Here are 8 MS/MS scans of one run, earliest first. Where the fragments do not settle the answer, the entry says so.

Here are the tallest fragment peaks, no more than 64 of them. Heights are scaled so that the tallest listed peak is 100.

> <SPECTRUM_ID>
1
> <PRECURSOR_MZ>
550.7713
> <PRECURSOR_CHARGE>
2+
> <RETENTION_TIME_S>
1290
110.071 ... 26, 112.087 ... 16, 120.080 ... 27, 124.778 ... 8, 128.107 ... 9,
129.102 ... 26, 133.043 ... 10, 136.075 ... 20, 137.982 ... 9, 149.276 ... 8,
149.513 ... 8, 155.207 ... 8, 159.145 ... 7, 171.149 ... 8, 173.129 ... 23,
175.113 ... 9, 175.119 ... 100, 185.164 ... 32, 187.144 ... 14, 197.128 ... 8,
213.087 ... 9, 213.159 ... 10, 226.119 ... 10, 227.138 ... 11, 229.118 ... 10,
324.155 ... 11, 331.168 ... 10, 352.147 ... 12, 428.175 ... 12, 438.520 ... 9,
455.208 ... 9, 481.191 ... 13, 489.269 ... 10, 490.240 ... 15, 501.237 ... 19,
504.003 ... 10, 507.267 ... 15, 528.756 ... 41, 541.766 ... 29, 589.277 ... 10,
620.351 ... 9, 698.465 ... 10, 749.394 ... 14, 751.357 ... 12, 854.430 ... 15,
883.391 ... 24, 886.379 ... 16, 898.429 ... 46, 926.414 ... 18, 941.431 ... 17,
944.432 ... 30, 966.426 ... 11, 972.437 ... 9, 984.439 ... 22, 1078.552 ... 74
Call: VTEEINAFR plus a sodium ion in place of a proton (+21.982 Da), site not determined, probability 90%
Marked peaks:
112.087 → imm. R-NH3
120.080 → imm. F
173.129 → a2
175.119 → y1
324.155 → a3
352.147 → b3
481.191 → b4
490.240 → y4-NH3
501.237 → y8²⁺
507.267 → y4
541.766 → precursor-H2O²⁺
620.351 → y5
749.394 → y6
883.391 → y7-NH3
898.429 → a8
926.414 → b8
984.439 → y8-NH3

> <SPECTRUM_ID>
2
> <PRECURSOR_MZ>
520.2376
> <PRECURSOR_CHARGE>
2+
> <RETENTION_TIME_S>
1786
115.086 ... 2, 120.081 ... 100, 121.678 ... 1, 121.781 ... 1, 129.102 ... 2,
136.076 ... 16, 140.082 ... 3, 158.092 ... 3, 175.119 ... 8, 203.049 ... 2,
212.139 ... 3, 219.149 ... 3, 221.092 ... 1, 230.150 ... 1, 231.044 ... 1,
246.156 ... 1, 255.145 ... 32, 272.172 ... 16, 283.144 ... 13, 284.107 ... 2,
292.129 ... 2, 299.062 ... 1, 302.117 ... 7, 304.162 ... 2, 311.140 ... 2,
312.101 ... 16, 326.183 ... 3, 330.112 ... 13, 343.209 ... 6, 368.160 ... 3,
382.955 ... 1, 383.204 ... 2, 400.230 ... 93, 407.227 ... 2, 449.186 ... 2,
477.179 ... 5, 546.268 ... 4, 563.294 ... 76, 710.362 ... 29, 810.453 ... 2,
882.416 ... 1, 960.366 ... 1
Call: C(+39.99)SVFYGAPR, probability 75%; else something else, probability 25%
Marked peaks:
120.081 → imm. F
136.076 → imm. Y
158.092 → y1-NH3
175.119 → y1
203.049 → a2
221.092 → internal-YG
231.044 → b2
255.145 → y2-NH3
272.172 → y2
283.144 → internal-FY-CO
292.129 → internal-YGA
302.117 → a3
311.140 → internal-FY
312.101 → b3-H2O
326.183 → y3-NH3
330.112 → b3
343.209 → y3
368.160 → internal-FYG
383.204 → y4-NH3
400.230 → y4
449.186 → a4
477.179 → b4
546.268 → y5-NH3
563.294 → y5
710.362 → y6

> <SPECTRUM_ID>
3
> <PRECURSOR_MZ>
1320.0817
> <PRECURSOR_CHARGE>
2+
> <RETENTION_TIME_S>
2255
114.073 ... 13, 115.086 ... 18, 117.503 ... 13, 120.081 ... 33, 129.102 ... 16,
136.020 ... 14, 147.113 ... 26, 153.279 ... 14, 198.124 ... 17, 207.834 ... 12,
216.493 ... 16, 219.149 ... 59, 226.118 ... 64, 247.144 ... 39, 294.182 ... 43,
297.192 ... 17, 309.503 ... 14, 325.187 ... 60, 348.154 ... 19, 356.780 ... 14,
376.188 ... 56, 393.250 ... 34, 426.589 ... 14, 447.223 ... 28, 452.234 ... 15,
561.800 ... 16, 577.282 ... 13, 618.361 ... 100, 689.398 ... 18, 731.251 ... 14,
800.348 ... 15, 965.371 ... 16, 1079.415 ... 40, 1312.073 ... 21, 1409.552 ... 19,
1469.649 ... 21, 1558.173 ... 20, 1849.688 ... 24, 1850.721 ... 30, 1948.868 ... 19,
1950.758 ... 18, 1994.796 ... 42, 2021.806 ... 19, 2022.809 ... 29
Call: VFEAMNSYDLGC(+57.02)GPGGGDTAPQVFK with a sodium ion in place of a proton (+21.982 Da) (unlocalised), probability 40%; else something else, probability 60%
Marked peaks:
120.081 → imm. F
129.102 → y1-H2O
147.113 → y1
198.124 → internal-PQ-CO
219.149 → a2
226.118 → internal-PQ
247.144 → b2
294.182 → y2
325.187 → internal-PQV
348.154 → internal-FEA
376.188 → b3
393.250 → y3
447.223 → b4
618.361 → y5
689.398 → y6
1079.415 → b9
1409.552 → b12
1950.758 → b19
2021.806 → b20
2022.809 → b20+i

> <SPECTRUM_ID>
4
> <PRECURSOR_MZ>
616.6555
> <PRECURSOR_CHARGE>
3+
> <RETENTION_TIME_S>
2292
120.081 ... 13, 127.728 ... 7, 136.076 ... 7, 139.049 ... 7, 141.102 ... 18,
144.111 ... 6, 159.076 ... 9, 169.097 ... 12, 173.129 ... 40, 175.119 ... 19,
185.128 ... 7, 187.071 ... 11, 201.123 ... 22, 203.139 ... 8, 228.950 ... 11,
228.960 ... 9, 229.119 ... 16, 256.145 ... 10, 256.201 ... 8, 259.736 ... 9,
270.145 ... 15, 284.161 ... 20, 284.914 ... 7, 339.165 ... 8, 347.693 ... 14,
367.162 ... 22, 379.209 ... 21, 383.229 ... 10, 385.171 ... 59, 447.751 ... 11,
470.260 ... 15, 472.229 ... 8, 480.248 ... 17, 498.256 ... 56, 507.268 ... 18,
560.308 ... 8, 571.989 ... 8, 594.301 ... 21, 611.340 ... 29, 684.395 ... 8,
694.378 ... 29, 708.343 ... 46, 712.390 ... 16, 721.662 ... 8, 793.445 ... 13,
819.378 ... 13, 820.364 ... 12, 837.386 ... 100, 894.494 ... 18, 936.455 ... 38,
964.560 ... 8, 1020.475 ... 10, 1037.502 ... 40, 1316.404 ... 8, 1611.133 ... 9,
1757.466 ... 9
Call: PATDILTVTVENSQGFR, probability 99%
Marked peaks:
120.081 → imm. F
141.102 → a2
169.097 → b2
173.129 → internal-TV-CO
175.119 → y1
201.123 → internal-TV
229.119 → internal-DI
270.145 → b3
367.162 → b4-H2O
379.209 → y3
385.171 → b4
470.260 → a5
480.248 → b5-H2O
498.256 → b5
507.268 → y4
594.301 → y5
611.340 → b6
684.395 → a7
694.378 → b7-H2O
708.343 → y6
712.390 → b7
793.445 → b8-H2O
819.378 → y7-H2O
820.364 → y7-NH3
837.386 → y7
894.494 → b9-H2O
936.455 → y8
1020.475 → y9-NH3
1037.502 → y9

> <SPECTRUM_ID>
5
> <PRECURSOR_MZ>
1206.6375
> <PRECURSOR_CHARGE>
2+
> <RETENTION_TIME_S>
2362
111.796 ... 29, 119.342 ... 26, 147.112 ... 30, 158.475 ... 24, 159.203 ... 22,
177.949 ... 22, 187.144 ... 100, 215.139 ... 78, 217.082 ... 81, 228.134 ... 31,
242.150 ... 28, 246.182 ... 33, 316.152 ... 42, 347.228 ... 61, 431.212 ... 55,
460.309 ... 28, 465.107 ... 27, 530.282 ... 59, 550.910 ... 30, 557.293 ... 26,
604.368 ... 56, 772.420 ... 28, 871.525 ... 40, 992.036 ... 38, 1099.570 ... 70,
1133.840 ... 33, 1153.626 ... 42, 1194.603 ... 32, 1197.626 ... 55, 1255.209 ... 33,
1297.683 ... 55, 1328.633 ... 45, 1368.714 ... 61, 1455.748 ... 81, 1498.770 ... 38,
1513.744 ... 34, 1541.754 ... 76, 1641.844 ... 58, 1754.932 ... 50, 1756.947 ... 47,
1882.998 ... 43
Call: none found

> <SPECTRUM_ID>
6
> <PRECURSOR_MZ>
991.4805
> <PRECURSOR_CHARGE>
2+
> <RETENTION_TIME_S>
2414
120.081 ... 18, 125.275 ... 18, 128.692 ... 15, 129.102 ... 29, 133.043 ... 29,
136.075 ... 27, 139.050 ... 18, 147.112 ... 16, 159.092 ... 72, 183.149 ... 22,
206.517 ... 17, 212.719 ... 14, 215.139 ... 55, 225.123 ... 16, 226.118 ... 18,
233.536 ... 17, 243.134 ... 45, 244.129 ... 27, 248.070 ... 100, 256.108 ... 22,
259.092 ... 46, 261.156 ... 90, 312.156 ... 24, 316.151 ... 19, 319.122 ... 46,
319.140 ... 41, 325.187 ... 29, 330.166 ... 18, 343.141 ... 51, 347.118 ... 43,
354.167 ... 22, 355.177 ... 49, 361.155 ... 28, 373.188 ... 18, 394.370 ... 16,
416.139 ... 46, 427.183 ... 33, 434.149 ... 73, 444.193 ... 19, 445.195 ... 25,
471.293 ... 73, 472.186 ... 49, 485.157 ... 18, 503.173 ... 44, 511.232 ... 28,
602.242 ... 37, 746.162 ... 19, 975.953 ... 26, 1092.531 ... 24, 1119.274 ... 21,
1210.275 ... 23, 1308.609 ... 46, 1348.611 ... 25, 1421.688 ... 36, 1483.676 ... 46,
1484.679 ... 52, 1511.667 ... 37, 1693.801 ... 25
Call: IENGFLSESTFTYPLNK with a sodium ion in place of a proton (+21.982 Da); the site is not settled, probability 40%; else something else, probability 60%
Marked peaks:
120.081 → imm. F
129.102 → y1-H2O
136.075 → imm. Y
147.112 → y1
215.139 → a2
225.123 → b2-H2O
243.134 → b2
244.129 → y2-NH3
261.156 → y2
319.140 → internal-NGF
325.187 → internal-PLN
471.293 → y4
1308.609 → y11
1348.611 → b12
1421.688 → y12
1483.676 → a13
1484.679 → a13+i
1511.667 → b13

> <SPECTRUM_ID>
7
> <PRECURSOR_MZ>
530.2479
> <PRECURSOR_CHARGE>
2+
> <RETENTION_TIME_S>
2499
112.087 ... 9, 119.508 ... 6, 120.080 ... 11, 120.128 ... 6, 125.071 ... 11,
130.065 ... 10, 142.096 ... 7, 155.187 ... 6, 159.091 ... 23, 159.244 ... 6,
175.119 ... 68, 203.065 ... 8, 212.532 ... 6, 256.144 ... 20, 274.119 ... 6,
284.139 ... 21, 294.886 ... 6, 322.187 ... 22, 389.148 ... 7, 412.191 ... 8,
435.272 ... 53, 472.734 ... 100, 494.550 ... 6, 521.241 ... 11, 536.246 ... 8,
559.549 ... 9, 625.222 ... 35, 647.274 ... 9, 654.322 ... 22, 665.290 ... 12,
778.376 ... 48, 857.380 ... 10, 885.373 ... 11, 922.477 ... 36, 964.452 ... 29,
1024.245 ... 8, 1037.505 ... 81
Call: DSWVDIFR, carrying a sodium ion in place of a proton (+21.982 Da) at an undetermined site, probability 90%
Marked peaks:
112.087 → imm. R-NH3
120.080 → imm. F
159.091 → imm. W
175.119 → y1
203.065 → b2
274.119 → internal-SW
322.187 → y2
389.148 → b3
435.272 → y3
472.734 → y7²⁺
521.241 → precursor-H2O²⁺
536.246 → internal-WVD(+21.98)I
625.222 → b5
654.322 → y5-NH3
857.380 → a7
885.373 → b7

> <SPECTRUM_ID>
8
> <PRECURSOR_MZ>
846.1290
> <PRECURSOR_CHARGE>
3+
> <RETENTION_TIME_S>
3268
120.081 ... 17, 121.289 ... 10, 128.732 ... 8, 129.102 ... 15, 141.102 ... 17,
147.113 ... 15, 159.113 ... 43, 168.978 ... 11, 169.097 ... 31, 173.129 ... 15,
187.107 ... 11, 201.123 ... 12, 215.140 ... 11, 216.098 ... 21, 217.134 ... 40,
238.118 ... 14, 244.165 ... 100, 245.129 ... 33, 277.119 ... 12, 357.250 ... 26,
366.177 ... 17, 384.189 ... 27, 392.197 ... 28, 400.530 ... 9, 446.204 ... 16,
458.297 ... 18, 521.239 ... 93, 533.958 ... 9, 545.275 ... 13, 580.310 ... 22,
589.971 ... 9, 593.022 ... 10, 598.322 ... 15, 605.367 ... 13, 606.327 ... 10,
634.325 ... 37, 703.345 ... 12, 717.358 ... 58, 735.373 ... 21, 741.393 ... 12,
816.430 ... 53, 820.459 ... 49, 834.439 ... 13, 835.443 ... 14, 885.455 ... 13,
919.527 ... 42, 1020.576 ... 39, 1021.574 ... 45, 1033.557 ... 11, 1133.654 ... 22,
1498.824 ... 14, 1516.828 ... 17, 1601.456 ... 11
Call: SVPFFEITVPASQLTVSQFTLPK, probability 90%
Marked peaks:
120.081 → imm. F
129.102 → y1-H2O
147.113 → y1
159.113 → a2
169.097 → b2-H2O
187.107 → b2
244.165 → y2
357.250 → y3
384.189 → internal-PASQ
392.197 → internal-PFF
458.297 → y4
521.239 → internal-PFFE
598.322 → internal-PASQLT
605.367 → y5
634.325 → internal-PFFEI
735.373 → internal-PFFEIT
820.459 → y7
919.527 → y8
1020.576 → y9
1021.574 → y9+i
1133.654 → y10
1516.828 → b14

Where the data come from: Protein digestion was performed with trypsin. The instrument used was Q Exactive.